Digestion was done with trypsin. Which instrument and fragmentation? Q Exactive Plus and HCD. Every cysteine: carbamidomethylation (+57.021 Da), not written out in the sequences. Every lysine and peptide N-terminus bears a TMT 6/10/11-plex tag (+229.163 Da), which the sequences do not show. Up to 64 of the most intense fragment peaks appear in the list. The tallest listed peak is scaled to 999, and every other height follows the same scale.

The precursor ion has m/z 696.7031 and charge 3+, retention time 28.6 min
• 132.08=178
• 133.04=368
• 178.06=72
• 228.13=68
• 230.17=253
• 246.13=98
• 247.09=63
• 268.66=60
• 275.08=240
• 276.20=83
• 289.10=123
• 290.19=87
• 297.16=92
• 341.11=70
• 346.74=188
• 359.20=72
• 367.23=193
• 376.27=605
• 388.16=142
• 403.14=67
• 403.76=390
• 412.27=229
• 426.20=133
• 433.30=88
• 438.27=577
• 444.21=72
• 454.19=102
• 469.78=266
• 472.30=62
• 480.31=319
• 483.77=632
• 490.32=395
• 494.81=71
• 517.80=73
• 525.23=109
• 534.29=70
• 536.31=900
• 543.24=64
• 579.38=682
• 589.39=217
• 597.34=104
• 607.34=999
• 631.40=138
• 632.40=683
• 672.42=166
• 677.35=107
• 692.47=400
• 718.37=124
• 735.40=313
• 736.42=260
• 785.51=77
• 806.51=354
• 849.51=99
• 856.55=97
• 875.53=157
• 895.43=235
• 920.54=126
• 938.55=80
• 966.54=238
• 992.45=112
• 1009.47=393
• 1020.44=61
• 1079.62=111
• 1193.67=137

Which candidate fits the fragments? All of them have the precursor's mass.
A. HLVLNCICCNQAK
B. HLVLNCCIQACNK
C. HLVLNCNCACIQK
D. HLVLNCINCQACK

D, sequence HLVLNCINCQACK.

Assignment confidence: 0.99
Peaks accounted for: 376.27 y1; 536.31 y2; 268.66 y2^2; 607.34 y3; 735.40 y4; 895.43 y5; 1009.47 y6; 367.23 b1; 480.31 b2; 579.38 b3; 290.19 b3^2; 692.47 b4; 346.74 b4^2; 806.51 b5; 403.76 b5^2; 966.54 b6; 483.77 b6^2; 1079.62 b7; 1193.67 b8; 597.34 b8^2; 677.35 b9^2; 718.37 y4-17; 992.45 y6-17; 938.55 a6; 228.13 int(LN); 247.09 int(NC-28); 275.08 int(NC); 289.10 int(CQ); 388.16 int(LNC); 403.14 int(NCQ); 133.04 immonium C(cam); 230.17 cleaved tag